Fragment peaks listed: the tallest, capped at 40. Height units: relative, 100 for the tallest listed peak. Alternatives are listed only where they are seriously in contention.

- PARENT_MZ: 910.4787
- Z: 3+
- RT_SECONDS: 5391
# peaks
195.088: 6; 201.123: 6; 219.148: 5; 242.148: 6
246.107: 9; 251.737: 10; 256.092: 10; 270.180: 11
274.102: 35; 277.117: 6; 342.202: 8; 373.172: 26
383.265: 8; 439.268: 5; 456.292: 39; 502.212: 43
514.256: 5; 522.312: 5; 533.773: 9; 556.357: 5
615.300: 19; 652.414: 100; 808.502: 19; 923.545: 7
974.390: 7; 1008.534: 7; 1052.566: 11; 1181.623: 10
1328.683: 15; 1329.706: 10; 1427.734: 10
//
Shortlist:
1. (cam)-SEVEIPATVTAFVFEEDGVPVPALR, probability 0.35
Annotated peaks: y4 at 456.292; y6 +PV at 652.414; y8 +GV at 808.502; y10 +ED at 1052.566; y11 +E at 1181.623; y12 +F at 1328.683; y13 +V at 1427.734; b2 +(cam)-SE at 274.102; b3 +V at 373.172; b4 +E at 502.212; b5 +I at 615.300; y4-NH3 at 439.268; b2-H2O at 256.092; a2 at 246.107; internal TV at 201.123; internal FE at 277.117; internal VEI at 342.202

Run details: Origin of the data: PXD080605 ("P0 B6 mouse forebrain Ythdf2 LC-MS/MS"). The sample derives from Mus musculus. Conditions of this sample: strain: C57BL/6; material: forebrain; time: postnatal day 0; genotype: wild type; treatment: Ythdf2 antibody pull-down; extract: co-immunoprecipitation, in-gel digest. Proteins were digested with trypsin. The measurements used Q Exactive Plus as the mass spectrometer and HCD for fragmentation.